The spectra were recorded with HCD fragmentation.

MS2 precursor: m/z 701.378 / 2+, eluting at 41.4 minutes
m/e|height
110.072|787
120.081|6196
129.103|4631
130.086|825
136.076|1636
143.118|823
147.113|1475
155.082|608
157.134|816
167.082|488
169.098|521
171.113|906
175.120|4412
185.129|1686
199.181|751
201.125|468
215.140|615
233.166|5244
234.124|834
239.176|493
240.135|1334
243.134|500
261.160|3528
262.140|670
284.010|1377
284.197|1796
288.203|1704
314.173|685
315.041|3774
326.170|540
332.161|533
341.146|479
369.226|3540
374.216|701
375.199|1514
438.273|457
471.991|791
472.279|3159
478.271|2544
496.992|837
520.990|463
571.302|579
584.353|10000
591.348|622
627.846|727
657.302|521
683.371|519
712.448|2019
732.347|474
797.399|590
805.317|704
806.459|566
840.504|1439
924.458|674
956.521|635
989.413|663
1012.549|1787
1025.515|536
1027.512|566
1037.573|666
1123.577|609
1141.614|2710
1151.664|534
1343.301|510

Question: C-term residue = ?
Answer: Arginine, written R.

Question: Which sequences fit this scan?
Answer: FLEGDQKPLAQR
Estimated probability: 99%

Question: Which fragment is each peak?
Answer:
- immonium F, 120.08
- LA-28 internal, 157.13
- y1, 175.12
- LA internal, 185.13
- LE-28 internal, 215.14
- a2, 233.17
- LE internal, 243.13
- b2, 261.16
- y3, 374.22
- y8^2, 478.27
- y10^2, 571.30
- y5, 584.35
- y11^2, 627.85
- y6, 712.45
- y7, 840.50
- y9, 1012.55

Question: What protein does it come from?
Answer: Probable rRNA-processing protein EBP2 (EBNA1BP2, Q99848), residues 212 to 223.

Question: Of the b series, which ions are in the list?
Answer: b2.

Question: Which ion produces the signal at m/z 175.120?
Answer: That peak, m/z 175.120, is y1: the last residue (R), charge 1+.